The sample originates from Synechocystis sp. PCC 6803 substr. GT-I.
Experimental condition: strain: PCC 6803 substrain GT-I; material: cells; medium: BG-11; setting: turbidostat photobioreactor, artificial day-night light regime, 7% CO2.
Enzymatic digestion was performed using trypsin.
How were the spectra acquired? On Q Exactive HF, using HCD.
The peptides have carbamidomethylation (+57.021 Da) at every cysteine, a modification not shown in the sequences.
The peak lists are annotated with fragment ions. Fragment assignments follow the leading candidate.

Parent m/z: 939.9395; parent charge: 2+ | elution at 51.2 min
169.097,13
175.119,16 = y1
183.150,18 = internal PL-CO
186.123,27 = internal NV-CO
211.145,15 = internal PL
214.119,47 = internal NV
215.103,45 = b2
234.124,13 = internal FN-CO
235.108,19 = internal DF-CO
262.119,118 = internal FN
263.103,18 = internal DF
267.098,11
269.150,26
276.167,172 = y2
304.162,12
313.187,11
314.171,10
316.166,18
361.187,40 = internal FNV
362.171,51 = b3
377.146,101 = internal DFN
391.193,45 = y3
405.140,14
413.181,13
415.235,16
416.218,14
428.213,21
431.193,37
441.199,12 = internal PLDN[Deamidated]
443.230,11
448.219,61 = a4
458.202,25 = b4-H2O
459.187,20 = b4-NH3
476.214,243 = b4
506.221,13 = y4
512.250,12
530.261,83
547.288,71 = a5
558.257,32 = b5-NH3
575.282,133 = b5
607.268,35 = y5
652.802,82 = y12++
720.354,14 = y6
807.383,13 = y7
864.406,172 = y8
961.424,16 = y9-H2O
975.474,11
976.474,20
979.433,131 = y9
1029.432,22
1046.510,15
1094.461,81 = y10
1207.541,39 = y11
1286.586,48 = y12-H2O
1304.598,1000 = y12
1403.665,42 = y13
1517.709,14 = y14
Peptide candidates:
* VDFNVPLDN[Deamidated]GSITDDTR | 0.99
PTMs: deamidation on N9; Molecular formula: C79H123N21O32; Calculated monoisotopic mass: 1877.8643 Da; Intensity explained: 89%; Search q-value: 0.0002; Precursor neutral mass: 1877.864 Da; Residues whose order the peaks leave open: V1-D2